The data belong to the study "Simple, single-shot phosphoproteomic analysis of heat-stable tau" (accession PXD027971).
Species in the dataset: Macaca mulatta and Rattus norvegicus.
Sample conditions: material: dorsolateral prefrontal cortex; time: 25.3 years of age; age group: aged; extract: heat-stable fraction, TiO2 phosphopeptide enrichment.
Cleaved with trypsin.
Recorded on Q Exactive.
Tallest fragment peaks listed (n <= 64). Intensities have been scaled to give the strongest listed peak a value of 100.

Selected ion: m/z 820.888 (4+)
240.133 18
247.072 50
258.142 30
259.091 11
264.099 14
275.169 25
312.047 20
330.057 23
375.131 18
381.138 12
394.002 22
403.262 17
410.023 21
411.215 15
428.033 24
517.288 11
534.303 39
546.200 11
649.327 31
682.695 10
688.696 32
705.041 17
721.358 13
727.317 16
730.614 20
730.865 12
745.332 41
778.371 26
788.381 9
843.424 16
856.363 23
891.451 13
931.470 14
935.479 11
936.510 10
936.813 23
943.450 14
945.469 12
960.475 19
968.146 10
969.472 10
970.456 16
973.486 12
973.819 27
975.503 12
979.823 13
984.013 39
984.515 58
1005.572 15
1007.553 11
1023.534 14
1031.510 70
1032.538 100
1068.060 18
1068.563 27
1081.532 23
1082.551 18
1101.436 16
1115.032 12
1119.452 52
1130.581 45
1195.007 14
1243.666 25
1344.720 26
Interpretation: DMQGTEEEKAPPALFGHTLVAS(ph)LEDMKQK [0.99]
Modified residues: phosphorylation on S22 | Molecular formula: C138H223N36O50PS2 | Calculated monoisotopic mass: 3279.5193 Da | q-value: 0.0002 | Precursor neutral mass: 3279.523 Da | Order taken from the database: D1-M2, G4-A10, P11-S22, Q28-K29
Peak annotations: 247.072 is b2, 258.142 is y2-NH3, 259.091 is int. EE, 275.169 is y2, 375.131 is b3, 403.262 is y3, 534.303 is y4, 649.327 is y5, 721.358 is y19^3, 778.371 is y6, 843.424 is y15-H3PO4^2, 891.451 is y7, 935.479 is y17-H3PO4^2, 960.475 is y8-H3PO4, 969.472 is y26^3, 984.013 is y18-H3PO4^2, 984.515 is y18-H3PO4^2 isotope, 1031.510 is y9-H3PO4, 1032.538 is y19-H3PO4^2, 1068.060 is y20-H3PO4^2, 1068.563 is y20-H3PO4^2 isotope, 1081.532 is y19^2, 1101.436 is b10-H2O, 1119.452 is b10, 1130.581 is y10-H3PO4, 1243.666 is y11-H3PO4, 1344.720 is y12-H3PO4